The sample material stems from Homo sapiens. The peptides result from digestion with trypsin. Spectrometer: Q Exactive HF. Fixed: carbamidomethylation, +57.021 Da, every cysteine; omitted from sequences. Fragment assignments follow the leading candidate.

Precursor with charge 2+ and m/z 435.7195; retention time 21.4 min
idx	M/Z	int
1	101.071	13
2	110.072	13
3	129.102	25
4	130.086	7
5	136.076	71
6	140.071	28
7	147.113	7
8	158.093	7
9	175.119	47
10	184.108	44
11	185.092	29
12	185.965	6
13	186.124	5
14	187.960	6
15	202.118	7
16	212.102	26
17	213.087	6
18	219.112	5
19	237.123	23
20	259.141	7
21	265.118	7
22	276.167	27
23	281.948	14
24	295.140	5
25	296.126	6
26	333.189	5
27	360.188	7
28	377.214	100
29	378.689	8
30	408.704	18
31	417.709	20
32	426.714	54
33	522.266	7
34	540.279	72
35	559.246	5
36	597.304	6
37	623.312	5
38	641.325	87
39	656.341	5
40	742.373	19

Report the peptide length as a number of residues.
7 residues.

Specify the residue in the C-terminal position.
R (arginine).

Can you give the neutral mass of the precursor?
It is 869.424 Da, since (m/z − 1.00728) × 2 gives that value.

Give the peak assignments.
175.12	y(1) +R
276.17	y(2) +T
377.21	y(3) +T
540.28	y(4) +Y
641.33	y(5) +T
742.37	y(6) +T
158.09	y(1)-NH3
259.14	y(2)-NH3
360.19	y(3)-NH3
522.27	y(4)-H2O
623.31	y(5)-H2O
212.10	b(2)-H2O
213.09	b(2)-NH3
101.07	a(1)
202.12	a(2)
426.71	p-H2O++
237.12	int. TY-CO
265.12	int. TY
136.08	Imm-Y

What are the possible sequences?
QTTYTTR
ID confidence: 0.99

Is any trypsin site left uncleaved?
There are none.

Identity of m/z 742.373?
m/z 742.373 is identified as y(6), representing the last 6 residues (TTYTTR), charge 1+.